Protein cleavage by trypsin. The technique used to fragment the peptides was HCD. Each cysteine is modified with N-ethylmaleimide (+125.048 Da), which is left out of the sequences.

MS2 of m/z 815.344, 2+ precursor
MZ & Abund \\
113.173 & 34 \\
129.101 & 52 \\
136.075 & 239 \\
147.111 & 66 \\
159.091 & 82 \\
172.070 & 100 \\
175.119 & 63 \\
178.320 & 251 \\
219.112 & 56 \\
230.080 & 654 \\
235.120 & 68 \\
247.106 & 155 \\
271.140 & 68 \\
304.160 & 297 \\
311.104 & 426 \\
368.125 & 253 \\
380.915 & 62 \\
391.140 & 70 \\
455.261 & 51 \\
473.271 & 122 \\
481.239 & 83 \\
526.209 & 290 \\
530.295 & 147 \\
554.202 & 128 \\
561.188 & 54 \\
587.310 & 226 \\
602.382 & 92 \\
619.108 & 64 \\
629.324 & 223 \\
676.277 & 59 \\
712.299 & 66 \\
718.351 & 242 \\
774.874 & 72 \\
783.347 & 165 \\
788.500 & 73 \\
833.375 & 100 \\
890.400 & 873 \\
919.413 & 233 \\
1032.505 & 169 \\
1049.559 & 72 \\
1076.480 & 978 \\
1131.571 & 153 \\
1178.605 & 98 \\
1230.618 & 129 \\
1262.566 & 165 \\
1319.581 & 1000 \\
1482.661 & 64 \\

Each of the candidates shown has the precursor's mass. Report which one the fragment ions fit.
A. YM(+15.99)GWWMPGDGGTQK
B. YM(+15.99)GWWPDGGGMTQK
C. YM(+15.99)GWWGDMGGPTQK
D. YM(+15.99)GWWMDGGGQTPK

YM(+15.99)GWWGDMGGPTQK (C). Matching the b and y ions to the spectrum gives 8 for A, 8 for B, 13 for C and 11 for D.

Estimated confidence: almost certain, 99%
Peak annotations: 129.101 y1-H2O, 136.075 Y immonium, 147.111 y1, 159.091 W immonium, 247.106 b2-CH4SO, 311.104 b2, 368.125 b3, 391.140 internal M(+15.99)GW, 455.261 y4-H2O, 473.271 y4, 526.209 a4, 530.295 y5, 554.202 b4, 587.310 y6, 718.351 y7, 783.347 parent-CH4SO²⁺, 833.375 y8, 890.400 y9, 1076.480 y10, 1262.566 y11, 1319.581 y12